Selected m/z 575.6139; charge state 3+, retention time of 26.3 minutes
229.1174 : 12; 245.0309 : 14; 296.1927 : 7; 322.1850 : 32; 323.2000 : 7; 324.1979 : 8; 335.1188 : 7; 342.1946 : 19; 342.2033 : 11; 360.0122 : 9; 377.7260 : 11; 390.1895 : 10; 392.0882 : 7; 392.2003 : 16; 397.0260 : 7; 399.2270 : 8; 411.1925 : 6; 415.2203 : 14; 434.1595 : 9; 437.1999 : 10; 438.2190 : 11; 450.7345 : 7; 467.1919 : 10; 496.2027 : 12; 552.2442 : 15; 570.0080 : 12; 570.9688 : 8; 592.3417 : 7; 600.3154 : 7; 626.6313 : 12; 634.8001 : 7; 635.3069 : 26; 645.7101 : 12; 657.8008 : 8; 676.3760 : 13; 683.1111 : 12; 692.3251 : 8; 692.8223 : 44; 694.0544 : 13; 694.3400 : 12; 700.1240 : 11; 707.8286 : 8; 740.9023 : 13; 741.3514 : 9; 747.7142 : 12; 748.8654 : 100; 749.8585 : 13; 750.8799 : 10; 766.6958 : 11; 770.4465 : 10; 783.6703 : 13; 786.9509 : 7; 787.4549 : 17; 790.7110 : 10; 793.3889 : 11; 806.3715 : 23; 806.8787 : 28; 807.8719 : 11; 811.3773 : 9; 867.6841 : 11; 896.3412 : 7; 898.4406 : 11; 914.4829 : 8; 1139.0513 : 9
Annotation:
* 229.1174 = b2
* 322.1850 = y2
* 324.1979 = b3-18
* 342.2033 = b3
* 552.2442 = y4
* 634.8001 = y10(2+)
* 692.3251 = y11(2+)
* 748.8654 = y12(2+)
* 806.3715 = y13(2+)
* 806.8787 = y13(2+)+i
Peptide candidates:
* LDIDNTRMTLDDFR: 90%
Theoretical neutral mass: 1723.8199 Da | Mass error: -0.0 ppm | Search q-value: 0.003 | Source protein: Keratin, type I cytoskeletal 9 (KRT9, P35527) | Precursor neutral mass: 1723.820 Da | Specificity: one end was not made by the enzyme

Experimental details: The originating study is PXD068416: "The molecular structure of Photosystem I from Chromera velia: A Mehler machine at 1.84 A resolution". The sample was obtained from Chromera velia. Cryo-EM structural study of Photosystem I from the alga Chromera velia, which binds superoxide dismutases as subunits. Mass spectrometry of excised gel spots was used to identify proteins and examine N-glycosylation, including PNGase F deglycosylation of PsaS1. Sample details: extract: in-gel tryptic digest. Proteolytic enzyme: trypsin. Measured on timsTOF SCP.